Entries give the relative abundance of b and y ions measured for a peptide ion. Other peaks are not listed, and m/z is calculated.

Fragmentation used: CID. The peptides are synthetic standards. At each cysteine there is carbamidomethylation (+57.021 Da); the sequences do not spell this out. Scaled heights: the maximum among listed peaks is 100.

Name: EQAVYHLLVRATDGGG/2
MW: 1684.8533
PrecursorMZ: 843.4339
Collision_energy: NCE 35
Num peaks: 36
258.108 1 b2
305.109 1 y4
329.146 6 b3
406.157 2 y5
423.227 1 y9^2+
428.214 6 b4
477.194 5 y6
477.756 1 b8^2+
527.290 4 b9^2+
548.299 9 y11^2+
591.277 5 b5
605.341 3 b10^2+
629.831 8 y12^2+
633.295 53 y7
640.859 5 b11^2+
679.365 8 y13^2+
691.383 11 b12^2+
714.883 18 y14^2+
728.336 21 b6
732.363 41 y8
748.896 100 b13^2+
777.407 15 b14^2+
778.913 14 y15^2+
805.918 28 b15^2+
845.448 3 y9
954.504 24 b8
958.532 50 y10
1053.573 32 b9
1095.591 65 y11
1209.674 11 b10
1258.654 62 y12
1280.711 4 b11
1357.722 10 y13
1381.759 1 b12
1428.759 8 y14
1496.786 1 b13

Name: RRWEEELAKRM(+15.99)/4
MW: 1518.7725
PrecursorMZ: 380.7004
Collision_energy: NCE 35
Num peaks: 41
157.108 4 b2^2+
161.581 1 y2^2+
166.053 4 y1
167.101 1 b3^3+
174.434 1 y4^3+
210.115 1 b4^3+
212.128 1 y5^3+
225.628 2 y3^2+
250.148 1 b3^2+
253.130 1 b5^3+
255.143 1 y6^3+
261.147 7 y4^2+
296.144 1 b6^3+
298.157 1 y7^3+
313.210 2 b2
314.669 12 b4^2+
317.689 26 y5^2+
322.154 7 y2
341.171 4 y8^3+
379.191 1 b5^2+
382.210 1 y6^2+
400.216 1 b9^3+
403.197 1 y9^3+
443.712 100 b6^2+
446.731 5 y7^2+
450.249 14 y3
452.249 17 b10^3+
455.231 2 y10^3+
499.289 2 b3
500.254 34 b7^2+
511.253 2 y8^2+
521.286 14 y4
535.773 12 b8^2+
599.820 3 b9^2+
604.292 1 y9^2+
628.331 1 b4
634.370 1 y5
757.374 1 b5
763.413 1 y6
886.417 1 b6
892.456 1 y7

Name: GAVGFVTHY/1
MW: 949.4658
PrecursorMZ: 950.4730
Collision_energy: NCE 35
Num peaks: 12
285.156 1 b4
319.140 15 y2
420.188 34 y3
432.224 6 b5
519.256 12 y4
531.293 5 b6
632.340 10 b7
666.325 6 y5
723.346 31 y6
769.399 100 b8
822.414 20 y7
893.452 1 y8

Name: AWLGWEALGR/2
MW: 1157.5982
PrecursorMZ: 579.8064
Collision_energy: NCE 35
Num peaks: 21
175.119 4 y1
232.140 19 y2
258.124 63 b2
273.156 1 y5^2+
345.224 13 y3
366.195 1 y6^2+
371.208 25 b3
416.262 25 y4
428.229 15 b4
451.248 25 y8^2+
544.288 17 y9^2+
545.304 41 y5
614.309 19 b5
731.383 26 y6
743.351 20 b6
788.405 100 y7
814.388 10 b7
901.489 94 y8
927.472 29 b8
984.494 9 b9
1087.568 1 y9

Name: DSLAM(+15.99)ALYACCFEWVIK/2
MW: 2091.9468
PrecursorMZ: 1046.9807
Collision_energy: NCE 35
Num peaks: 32
316.150 2 b3
359.265 10 y3
387.187 3 b4
534.223 8 b5
545.345 25 y4
571.262 4 y8^2+
605.260 15 b6
674.387 11 y5
688.312 3 y10^2+
718.344 39 b7
780.373 3 y12^2+
821.456 15 y6
853.891 9 y13^2+
881.407 56 b8
945.951 9 y15^2+
952.444 46 b9
981.486 34 y7
989.467 5 y16^2+
1112.475 19 b10
1141.517 73 y8
1212.554 100 y9
1272.506 9 b11
1375.617 98 y10
1419.574 6 b12
1488.701 27 y11
1548.617 19 b13
1559.739 17 y12
1706.774 7 y13
1734.696 12 b14
1777.811 1 y14
1833.765 13 b15
1946.849 9 b16

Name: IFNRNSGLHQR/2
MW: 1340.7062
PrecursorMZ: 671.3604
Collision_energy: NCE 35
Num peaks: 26
261.160 8 b2
303.178 21 y2
323.177 1 b5^2+
349.191 2 y6^2+
375.203 6 b3
395.204 1 b7^2+
406.212 7 y7^2+
440.236 32 y3
484.263 12 y8^2+
520.275 36 b9^2+
531.304 34 b4
541.284 20 y9^2+
553.320 12 y4
584.305 83 b10^2+
610.342 34 y5
614.818 17 y10^2+
645.347 39 b5
697.374 53 y6
732.379 11 b6
789.400 14 b7
811.417 100 y7
902.484 59 b8
967.518 3 y8
1039.543 66 b9
1081.561 1 y9
1167.602 82 b10

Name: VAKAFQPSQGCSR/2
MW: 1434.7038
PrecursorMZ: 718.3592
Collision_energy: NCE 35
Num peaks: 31
262.151 1 y2
299.208 5 b3
370.245 13 b4
396.177 1 y7^2+
415.232 1 b8^2+
422.182 1 y3
460.206 1 y8^2+
479.203 6 y4
479.261 6 b9^2+
507.772 1 b10^2+
517.313 14 b5
533.740 1 y9^2+
569.259 1 y10^2+
607.262 2 y5
631.303 1 b12^2+
633.306 37 y11^2+
645.372 32 b6
668.825 8 y12^2+
694.294 3 y6
742.425 1 b7
791.346 100 y7
829.457 1 b8
919.405 27 y8
957.515 3 b9
1014.537 1 b10
1066.474 33 y9
1137.511 25 y10
1174.567 1 b11
1261.599 1 b12
1265.606 1 y11
1336.643 1 y12

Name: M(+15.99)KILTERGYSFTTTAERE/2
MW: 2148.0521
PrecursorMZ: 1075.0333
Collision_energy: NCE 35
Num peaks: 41
304.162 10 y2
389.222 4 b3
433.204 4 y3
502.306 3 b4
504.241 9 y4
521.246 2 y9^2+
598.311 1 b10^2+
603.353 2 b5
605.289 12 y5
631.288 1 y11^2+
706.337 9 y6
709.339 76 y12^2+
722.369 1 b12^2+
732.396 15 b6
773.860 12 y13^2+
807.384 16 y7
823.416 2 b14^2+
824.384 34 y14^2+
858.935 4 b15^2+
880.926 12 y15^2+
888.497 17 b7
923.456 5 b16^2+
937.468 32 y16^2+
945.519 4 b8
954.453 16 y8
1001.507 100 b17^2+
1001.516 100 y17^2+
1108.582 5 b9
1195.614 2 b10
1204.548 11 y10
1261.570 65 y11
1342.682 7 b11
1417.671 36 y12
1443.730 5 b12
1544.778 4 b13
1546.713 2 y13
1645.825 2 b14
1647.761 1 y14
1716.863 4 b15
1760.845 1 y15
1845.905 15 b16

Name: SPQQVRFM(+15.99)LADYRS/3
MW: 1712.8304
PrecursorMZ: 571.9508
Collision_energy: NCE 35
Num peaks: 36
185.092 4 b2
213.111 1 y3^2+
262.151 1 y2
270.624 1 y4^2+
306.143 1 y5^2+
313.151 3 b3
348.693 4 b6^2+
362.685 1 y6^2+
422.227 2 b7^2+
425.214 100 y3
436.203 1 y7^2+
441.209 11 b4
495.745 14 b8^2+
509.737 4 y8^2+
540.241 25 y4
540.278 25 b5
552.287 12 b9^2+
587.787 38 y9^2+
587.805 38 b10^2+
611.278 16 y5
637.322 41 y10^2+
645.319 50 b11^2+
696.379 5 b6
701.351 85 y11^2+
724.362 16 y6
765.380 50 y12^2+
804.901 1 b13^2+
813.906 3 y13^2+
843.447 2 b7
871.398 1 y7
990.483 1 b8
1018.466 4 y8
1103.567 1 b9
1174.567 1 y9
1174.604 1 b10
1289.631 1 b11

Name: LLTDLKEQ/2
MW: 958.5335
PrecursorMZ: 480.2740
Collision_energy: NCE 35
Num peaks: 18
147.076 1 y1
227.175 33 b2
259.153 1 y4^2+
276.119 1 y2
316.666 1 y5^2+
328.223 6 b3
367.190 6 y6^2+
404.214 6 y3
407.239 2 b7^2+
423.732 1 y7^2+
443.250 5 b4
517.298 8 y4
556.334 5 b5
632.325 11 y5
684.429 2 b6
733.373 100 y6
813.472 5 b7
846.457 3 y7

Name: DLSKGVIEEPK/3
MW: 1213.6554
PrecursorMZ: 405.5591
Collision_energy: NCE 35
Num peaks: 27
147.113 4 y1
187.108 1 y3^2+
229.118 15 b2
244.166 7 y2
251.137 1 b5^2+
251.629 2 y4^2+
300.671 2 b6^2+
308.171 14 y5^2+
316.150 1 b3
357.213 6 b7^2+
373.208 3 y3
386.216 12 y7^2+
421.735 2 b8^2+
450.263 2 y8^2+
486.256 5 b9^2+
493.779 100 y9^2+
501.267 5 b5
502.251 21 y4
534.782 9 b10^2+
550.322 4 y10^2+
600.335 9 b6
615.335 7 y5
713.419 2 b7
714.403 1 y6
771.425 1 y7
842.462 1 b8
971.504 1 b9